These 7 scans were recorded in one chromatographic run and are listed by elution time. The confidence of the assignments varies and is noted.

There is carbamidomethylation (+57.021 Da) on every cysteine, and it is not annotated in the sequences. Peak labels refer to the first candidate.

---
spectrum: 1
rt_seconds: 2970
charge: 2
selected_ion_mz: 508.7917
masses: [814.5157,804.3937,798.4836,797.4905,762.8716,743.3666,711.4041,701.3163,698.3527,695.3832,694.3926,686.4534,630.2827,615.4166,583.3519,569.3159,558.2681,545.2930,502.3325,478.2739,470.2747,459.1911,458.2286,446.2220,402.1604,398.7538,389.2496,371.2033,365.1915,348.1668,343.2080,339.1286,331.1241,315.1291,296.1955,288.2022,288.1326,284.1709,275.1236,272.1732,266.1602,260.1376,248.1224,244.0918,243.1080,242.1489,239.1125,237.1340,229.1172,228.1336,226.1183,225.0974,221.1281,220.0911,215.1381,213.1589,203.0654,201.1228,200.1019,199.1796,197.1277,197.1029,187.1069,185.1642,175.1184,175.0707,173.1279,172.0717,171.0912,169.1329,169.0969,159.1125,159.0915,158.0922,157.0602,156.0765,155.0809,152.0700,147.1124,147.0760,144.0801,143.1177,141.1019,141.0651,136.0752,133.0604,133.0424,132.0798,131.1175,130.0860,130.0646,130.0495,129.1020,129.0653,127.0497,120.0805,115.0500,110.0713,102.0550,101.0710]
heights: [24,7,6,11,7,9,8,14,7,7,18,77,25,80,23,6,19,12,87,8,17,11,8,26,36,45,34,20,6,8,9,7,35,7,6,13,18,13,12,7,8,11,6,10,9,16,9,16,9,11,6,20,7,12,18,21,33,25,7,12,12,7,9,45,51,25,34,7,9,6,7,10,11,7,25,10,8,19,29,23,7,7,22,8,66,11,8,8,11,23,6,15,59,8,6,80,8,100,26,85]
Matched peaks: 175.12: y1 +R, 288.20: y2 +L, 389.25: y3 +T, 502.33: y4 +I, 615.42: y5 +I, 686.45: y6 +A, 814.52: y7 +Q, 203.07: b2 +SD, 331.12: b3 +Q, 402.16: b4 +A, 158.09: y1-NH3, 797.49: y7-NH3, 398.75: y7-H2O 2+, 175.07: a2, 315.13: int. DQA, 101.07: immonium Q
Hits:
* SDQAIITLR	high, 99%

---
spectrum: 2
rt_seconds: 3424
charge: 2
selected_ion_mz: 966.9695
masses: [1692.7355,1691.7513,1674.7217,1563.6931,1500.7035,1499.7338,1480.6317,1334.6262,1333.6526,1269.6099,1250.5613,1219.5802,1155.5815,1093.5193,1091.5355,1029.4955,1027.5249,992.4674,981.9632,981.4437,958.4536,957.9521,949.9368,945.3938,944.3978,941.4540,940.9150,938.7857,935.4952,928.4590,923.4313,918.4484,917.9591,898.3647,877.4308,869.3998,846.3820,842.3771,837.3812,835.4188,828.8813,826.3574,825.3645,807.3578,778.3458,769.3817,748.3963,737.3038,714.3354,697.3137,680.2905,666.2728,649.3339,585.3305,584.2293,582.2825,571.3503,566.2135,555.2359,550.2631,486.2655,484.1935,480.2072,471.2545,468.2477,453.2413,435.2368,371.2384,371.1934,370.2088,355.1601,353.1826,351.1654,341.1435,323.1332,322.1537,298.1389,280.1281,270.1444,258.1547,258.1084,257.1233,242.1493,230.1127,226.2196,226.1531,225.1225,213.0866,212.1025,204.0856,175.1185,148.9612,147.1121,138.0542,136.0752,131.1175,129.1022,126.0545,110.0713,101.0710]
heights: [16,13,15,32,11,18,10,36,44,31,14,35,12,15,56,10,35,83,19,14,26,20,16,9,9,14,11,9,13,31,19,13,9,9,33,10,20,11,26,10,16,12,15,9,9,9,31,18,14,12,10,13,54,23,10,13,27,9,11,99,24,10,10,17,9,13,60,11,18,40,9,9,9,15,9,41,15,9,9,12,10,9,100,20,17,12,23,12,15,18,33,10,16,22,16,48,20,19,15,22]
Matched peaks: 175.12: y1 +R, 322.15: y2 +M[+15.9949], 435.24: y3 +I, 550.26: y4 +D, 649.33: y5 +V, 748.40: y6 +V, 877.43: y7 +E, 992.47: y8 +D, 1091.54: y9 +V, 1219.58: y10 +Q, 1333.65: y11 +N, 846.38: y14 2+ +QTQ[+0.9840], 242.15: b2 +LQ, 370.21: b3 +Q, 471.25: b4 +T, 714.34: b6 +Q[+0.9840]N, 941.45: b8 +QV, 258.15: y2-CH4SO, 371.24: y3-CH4SO, 486.27: y4-CH4SO, 585.33: y5-CH4SO, 1499.73: y13-CH4SO, 837.38: y14-H2O 2+, 225.12: b2-NH3, 353.18: b3-NH3, 453.24: b4-H2O, 582.28: b5-H2O, 697.31: b6-NH3, 825.36: b7-NH3, 957.95: precursor-H2O 2+, 958.45: precursor-NH3 2+, 212.10: int. QT-H2O, 230.11: int. QT, 257.12: int. QQ, 101.07: immonium Q
Hits:
* LQQTQ[+0.9840]NQVDEVVDIM[+15.9949]R	low, 50%
* LQQTQN[+0.9840]QVDEVVDIM[+15.9949]R	low, 50%

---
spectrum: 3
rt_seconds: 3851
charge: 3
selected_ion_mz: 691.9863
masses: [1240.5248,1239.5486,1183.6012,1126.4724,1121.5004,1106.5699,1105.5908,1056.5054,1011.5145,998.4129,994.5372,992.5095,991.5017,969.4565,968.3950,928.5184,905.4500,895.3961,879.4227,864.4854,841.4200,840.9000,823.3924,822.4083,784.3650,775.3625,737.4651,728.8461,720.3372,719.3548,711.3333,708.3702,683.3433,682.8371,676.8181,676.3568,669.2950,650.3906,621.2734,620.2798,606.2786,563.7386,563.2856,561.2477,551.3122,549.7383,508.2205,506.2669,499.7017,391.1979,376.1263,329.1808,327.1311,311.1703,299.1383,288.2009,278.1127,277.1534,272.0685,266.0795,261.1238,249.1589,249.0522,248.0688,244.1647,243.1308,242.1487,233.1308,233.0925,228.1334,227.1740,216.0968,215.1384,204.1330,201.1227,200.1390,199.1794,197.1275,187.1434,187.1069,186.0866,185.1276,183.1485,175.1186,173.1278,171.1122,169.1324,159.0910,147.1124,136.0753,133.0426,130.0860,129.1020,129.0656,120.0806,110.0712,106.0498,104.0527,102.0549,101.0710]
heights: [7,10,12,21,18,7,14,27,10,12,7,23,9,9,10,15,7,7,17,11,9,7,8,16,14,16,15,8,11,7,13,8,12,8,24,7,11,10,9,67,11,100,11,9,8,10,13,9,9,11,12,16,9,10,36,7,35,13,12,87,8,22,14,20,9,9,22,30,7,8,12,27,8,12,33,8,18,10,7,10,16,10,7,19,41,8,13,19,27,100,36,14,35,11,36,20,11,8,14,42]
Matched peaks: 106.05: y1 +S, 266.08: y2 +C, 233.09: b2 +MT, 998.41: b9, 499.70: b9 2+, 1126.47: b10 +Q, 563.74: b10 2+, 1239.55: b11 +I, 620.28: b11 2+, 676.82: b12 2+ +L, 720.34: b13 2+ +S, 784.37: b14 2+ +Q, 840.90: b15 2+ +L, 248.07: y2-H2O, 376.13: y3-H2O, 711.33: b13-H2O 2+, 775.36: b14-H2O 2+, 311.17: int. LSQ-H2O, 329.18: int. LSQ, 101.07: immonium Q, 102.05: immonium E, 104.05: immonium M, 110.07: immonium H, 120.08: immonium F, 133.04: immonium C(cam)
Hits:
* MTSHHFEGAQILSQLQCS	high, 99%

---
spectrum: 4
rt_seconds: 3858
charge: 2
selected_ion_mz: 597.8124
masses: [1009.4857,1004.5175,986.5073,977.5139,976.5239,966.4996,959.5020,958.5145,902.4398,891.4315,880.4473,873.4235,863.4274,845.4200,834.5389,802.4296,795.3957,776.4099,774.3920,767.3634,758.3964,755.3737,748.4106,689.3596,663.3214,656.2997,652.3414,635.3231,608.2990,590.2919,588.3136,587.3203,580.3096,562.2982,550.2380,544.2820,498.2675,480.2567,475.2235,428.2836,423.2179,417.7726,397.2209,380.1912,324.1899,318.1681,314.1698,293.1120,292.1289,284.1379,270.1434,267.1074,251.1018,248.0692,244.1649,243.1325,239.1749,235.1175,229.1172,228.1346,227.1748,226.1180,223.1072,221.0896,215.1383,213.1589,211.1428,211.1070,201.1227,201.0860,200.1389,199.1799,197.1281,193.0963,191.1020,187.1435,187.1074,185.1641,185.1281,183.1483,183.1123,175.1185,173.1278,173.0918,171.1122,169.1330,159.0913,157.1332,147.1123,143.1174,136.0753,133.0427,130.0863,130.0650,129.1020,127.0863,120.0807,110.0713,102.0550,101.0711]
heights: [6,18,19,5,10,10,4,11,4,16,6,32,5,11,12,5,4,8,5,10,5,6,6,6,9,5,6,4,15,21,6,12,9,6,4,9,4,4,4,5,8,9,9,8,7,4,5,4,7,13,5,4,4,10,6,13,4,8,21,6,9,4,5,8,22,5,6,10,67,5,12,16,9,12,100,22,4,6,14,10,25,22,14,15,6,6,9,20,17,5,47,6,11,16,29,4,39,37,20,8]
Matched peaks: 191.10: y2 +TA, 587.32: y5 +PWI, 966.50: y8 +LEH, 229.12: b2 +EV, 608.30: b5 +LEH, 891.43: b7 +PW, 1004.52: b8 +I, 173.09: y2-H2O, 211.11: b2-H2O, 324.19: b3-H2O, 590.29: b5-H2O, 873.42: b7-H2O, 986.51: b8-H2O, 544.28: b9-H2O 2+, 102.06: a1, 201.12: a2, 580.31: a5, 976.52: a8, 380.19: int. LEH, 397.22: int. PWI, 498.27: int. PWIT, 550.24: int. EHPW, 110.07: immonium H, 159.09: immonium W
Hits:
* EVLEHPWITA	low, 50%

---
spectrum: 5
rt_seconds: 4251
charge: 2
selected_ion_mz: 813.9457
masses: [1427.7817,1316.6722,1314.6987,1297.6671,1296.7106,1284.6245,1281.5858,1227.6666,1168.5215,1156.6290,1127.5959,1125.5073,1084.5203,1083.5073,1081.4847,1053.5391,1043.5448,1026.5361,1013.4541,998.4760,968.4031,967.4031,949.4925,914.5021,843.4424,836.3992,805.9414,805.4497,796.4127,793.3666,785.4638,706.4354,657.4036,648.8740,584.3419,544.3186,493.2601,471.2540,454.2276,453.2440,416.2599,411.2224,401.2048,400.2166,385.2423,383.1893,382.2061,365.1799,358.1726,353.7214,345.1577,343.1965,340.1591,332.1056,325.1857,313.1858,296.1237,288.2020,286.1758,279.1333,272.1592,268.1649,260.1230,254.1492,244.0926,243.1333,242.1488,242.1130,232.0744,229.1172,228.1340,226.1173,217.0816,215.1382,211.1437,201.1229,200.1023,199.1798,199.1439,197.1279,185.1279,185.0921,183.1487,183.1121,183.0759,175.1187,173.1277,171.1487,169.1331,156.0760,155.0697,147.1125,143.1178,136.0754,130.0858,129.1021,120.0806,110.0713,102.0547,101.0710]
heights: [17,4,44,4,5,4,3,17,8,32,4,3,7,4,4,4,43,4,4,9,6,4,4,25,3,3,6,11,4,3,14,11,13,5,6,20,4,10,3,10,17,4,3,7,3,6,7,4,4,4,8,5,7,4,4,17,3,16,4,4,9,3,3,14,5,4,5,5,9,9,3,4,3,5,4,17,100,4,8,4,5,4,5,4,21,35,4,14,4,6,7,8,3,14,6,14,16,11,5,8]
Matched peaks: 175.12: y1 +R, 288.20: y2 +I, 416.26: y3 +Q, 544.32: y4 +Q, 657.40: y5 +L, 785.46: y6 +Q, 914.50: y7 +E, 1043.54: y8 +E, 1156.63: y9 +L, 1227.67: y10 +A, 1314.70: y11 +S, 1427.78: y12 +I, 200.10: b2 +AQ, 313.19: b3 +I, 400.22: b4 +S, 471.25: b5 +A, 584.34: b6 +L, 1297.67: y11-NH3, 183.08: b2-NH3, 382.21: b4-H2O, 383.19: b4-NH3, 453.24: b5-H2O, 454.23: b5-NH3, 173.13: int. IS-CO, 183.11: int. IS-H2O, 185.13: int. AL, 201.12: int. IS, 215.14: int. LE-CO, 242.15: int. QI, 243.13: int. LE, 254.15: int. ISA-H2O, 272.16: int. ISA, 385.24: int. ISAL, 401.20: int. SALE, 101.07: immonium Q, 102.05: immonium E
Hits:
* AQISALEEQLQQIR	high, 99%

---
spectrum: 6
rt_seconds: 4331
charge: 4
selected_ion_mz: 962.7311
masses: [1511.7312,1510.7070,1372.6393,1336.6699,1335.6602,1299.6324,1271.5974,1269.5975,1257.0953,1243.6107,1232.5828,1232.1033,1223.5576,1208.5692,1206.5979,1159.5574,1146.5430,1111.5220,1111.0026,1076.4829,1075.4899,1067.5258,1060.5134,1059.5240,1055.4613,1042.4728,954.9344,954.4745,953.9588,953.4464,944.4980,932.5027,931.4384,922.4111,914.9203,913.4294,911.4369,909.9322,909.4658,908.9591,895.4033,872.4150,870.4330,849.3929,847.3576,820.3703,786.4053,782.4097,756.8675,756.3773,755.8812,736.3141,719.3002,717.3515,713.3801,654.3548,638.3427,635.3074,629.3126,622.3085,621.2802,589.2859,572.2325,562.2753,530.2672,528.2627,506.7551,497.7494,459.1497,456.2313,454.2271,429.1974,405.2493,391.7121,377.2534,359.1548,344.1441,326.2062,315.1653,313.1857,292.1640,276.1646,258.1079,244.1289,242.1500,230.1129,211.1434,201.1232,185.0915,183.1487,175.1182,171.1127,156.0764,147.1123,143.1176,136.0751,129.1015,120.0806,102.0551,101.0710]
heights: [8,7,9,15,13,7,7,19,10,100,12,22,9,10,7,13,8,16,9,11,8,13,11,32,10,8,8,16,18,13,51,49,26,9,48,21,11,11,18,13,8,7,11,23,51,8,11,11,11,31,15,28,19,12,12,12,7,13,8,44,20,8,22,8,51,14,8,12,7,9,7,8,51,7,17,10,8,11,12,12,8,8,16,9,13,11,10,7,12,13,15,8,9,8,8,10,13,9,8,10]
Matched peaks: 175.12: y1 +R, 276.16: y2 +T, 621.28: y5 +SEE, 736.31: y6 +D, 849.39: y7 +L, 1059.52: y9 +PI, 530.27: y9 2+, 1146.54: y10 +S, 1243.61: y11 +P, 622.31: y11 2+, 1372.64: y12 +E, 1159.56: y21 2+, 429.20: b4, 528.26: b5 +V, 629.31: b6 +T, 931.44: b9 +SSQ, 1335.66: b13, 913.43: b9-H2O, 292.16: int. PPP, 344.14: int. DEV, 359.15: int. QET, 405.25: int. PPPL, 101.07: immonium Q, 102.06: immonium E, 1336.67: b13 isotope
Hits:
* ALDEVTSSQPPPLPPPPPPAQETQEPSPILDSEETR isolated at M+1	medium, 65%
* ALDEVTSSQPPPLPPPPPPAQ[+0.9840]ETQEPSPILDSEETR	very low, 15%
* ALDEVTSSQPPPLPPPPPPAQETQ[+0.9840]EPSPILDSEETR	very low, 10%

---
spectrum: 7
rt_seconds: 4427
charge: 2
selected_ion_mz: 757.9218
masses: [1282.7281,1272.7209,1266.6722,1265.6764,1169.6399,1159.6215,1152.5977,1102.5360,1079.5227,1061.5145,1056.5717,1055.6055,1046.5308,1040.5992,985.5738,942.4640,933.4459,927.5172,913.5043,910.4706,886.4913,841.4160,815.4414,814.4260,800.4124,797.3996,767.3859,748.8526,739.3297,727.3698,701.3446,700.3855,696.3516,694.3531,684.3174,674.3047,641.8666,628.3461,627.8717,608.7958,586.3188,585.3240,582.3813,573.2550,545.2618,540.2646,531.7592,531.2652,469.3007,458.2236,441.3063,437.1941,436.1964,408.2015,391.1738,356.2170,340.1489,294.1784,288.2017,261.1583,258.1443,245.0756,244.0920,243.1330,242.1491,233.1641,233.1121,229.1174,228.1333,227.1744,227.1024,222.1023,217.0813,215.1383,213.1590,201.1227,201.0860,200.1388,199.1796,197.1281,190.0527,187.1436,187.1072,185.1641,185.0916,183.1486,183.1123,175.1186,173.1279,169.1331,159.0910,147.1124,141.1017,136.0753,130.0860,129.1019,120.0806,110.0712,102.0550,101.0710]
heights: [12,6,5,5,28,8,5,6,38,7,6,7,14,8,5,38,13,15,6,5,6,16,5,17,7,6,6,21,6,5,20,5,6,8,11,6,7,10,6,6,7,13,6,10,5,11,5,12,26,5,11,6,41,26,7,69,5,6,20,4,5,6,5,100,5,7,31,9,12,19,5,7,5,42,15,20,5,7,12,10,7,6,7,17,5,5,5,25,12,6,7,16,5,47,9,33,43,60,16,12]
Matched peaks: 233.11: y2 +VD, 933.45: y8, 1046.53: y9 +I, 1159.62: y10 +L, 1272.72: y11 +L, 243.13: b2 +LE, 356.22: b3 +L, 469.30: b4 +L, 582.38: b5 +I, 1055.61: b9, 1169.64: b10 +N, 585.32: b10 2+, 1282.73: b11 +L, 641.87: b11 2+, 800.41: y7-H2O, 458.22: y8-H2O 2+, 628.35: y11-NH3 2+, 1152.60: b10-NH3, 1265.68: b11-NH3, 215.14: a2, 441.31: a4, 102.06: immonium E, 1266.67: b11-NH3 isotope
Hits:
* LELLIDKTENLVD	high, 99%

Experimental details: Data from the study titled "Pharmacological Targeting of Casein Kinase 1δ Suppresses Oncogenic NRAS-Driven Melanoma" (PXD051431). Sample species: Homo sapiens. Protein digestion was performed with trypsin. Recorded with HCD fragmentation (instrument: Q Exactive).